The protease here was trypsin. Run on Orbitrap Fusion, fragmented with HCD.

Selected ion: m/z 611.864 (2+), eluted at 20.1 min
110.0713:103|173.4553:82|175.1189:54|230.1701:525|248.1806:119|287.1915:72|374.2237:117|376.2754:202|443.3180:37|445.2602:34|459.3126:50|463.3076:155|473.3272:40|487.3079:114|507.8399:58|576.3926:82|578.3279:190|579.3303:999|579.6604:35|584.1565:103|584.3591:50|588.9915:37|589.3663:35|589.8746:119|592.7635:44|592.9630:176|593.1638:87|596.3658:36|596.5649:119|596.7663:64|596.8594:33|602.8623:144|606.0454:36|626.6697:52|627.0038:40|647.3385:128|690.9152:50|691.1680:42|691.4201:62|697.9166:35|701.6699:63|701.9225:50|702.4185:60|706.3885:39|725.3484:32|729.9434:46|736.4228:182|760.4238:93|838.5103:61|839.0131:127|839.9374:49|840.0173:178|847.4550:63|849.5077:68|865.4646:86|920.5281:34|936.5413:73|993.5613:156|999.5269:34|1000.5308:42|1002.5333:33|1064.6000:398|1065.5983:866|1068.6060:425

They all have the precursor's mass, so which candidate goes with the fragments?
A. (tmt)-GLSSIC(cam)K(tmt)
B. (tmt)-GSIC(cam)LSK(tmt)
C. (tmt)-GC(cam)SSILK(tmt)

B fits best.

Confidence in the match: very high
What each peak is:
y1 376.2754
y2 463.3076
y3 576.3926
y4 736.4228
y5 849.5077
y6 936.5413
b1 287.1915
b2 374.2237
b3 487.3079
b4 647.3385
b5 760.4238
b6 847.4550
a3 459.3126
precursor-H2O++ 602.8623
whole tag 230.1701